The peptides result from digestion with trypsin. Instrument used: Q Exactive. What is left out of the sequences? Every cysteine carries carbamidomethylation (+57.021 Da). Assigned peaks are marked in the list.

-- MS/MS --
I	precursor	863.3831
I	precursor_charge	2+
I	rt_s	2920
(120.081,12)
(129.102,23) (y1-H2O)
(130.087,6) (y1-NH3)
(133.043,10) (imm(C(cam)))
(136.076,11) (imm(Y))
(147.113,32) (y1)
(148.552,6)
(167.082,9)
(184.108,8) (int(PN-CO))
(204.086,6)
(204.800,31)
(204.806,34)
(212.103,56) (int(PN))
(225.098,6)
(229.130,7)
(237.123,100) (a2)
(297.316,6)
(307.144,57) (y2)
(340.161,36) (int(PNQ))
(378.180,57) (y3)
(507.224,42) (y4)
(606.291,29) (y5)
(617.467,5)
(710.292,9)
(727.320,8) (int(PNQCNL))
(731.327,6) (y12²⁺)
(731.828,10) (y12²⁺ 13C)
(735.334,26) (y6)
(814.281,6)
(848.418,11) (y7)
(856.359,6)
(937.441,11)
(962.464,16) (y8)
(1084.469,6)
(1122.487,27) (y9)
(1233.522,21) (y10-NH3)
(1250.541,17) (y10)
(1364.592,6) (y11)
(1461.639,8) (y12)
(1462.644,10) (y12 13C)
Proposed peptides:
1) TYPNQCNLEVEACK: 0.99
Mods: only the fixed ones
Chemical formula: C71H112N20O26S2
Theoretical neutral mass: 1724.7498 Da
Precursor error: +1.1 ppm
Backbone bonds with an ion: 12 of 13
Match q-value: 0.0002
Measured neutral mass: 1724.752 Da
Order taken from the database: T1-Y2